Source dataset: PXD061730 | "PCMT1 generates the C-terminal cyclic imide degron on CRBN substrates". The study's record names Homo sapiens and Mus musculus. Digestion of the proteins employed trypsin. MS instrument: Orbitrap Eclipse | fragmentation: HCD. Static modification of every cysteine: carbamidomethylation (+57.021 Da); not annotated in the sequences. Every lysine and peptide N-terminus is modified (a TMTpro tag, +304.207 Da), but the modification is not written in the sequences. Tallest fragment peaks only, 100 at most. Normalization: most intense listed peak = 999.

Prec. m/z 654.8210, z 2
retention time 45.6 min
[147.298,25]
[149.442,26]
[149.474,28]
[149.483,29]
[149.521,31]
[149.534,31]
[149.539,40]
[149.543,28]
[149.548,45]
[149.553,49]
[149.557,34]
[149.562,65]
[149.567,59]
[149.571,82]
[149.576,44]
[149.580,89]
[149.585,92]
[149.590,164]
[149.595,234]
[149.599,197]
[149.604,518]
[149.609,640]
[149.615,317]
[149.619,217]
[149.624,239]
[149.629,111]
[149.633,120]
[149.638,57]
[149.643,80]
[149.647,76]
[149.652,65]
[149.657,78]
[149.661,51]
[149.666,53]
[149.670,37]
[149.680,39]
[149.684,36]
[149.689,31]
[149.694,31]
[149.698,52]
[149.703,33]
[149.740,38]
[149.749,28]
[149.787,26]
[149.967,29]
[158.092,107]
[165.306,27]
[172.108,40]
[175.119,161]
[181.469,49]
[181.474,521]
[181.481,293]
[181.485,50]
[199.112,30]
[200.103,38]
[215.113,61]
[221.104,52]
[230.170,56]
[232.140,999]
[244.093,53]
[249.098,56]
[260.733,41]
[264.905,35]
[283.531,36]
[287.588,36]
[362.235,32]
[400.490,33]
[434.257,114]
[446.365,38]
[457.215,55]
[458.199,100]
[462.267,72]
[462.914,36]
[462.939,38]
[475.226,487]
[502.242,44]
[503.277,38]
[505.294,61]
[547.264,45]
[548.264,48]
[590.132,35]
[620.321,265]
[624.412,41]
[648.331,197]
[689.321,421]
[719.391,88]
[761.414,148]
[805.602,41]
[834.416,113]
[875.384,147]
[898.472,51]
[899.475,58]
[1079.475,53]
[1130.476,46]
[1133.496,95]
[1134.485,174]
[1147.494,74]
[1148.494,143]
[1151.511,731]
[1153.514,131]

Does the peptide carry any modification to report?
No, none to report.

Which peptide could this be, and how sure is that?
EADVDQDGR
ID confidence: very strong

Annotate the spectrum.
y1-NH3 158.092, y1 175.119, y2-NH3 215.113, y2 232.140, b1 434.257, y4-H2O 457.215, y4-NH3 458.199, y4 475.226, b2 505.294, b3 620.321, y6 689.321, b4 719.391, b5 834.416, y8 875.384

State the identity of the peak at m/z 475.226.
m/z 475.226 is due to y4, that is, the last 4 residues (QDGR), charge 1+.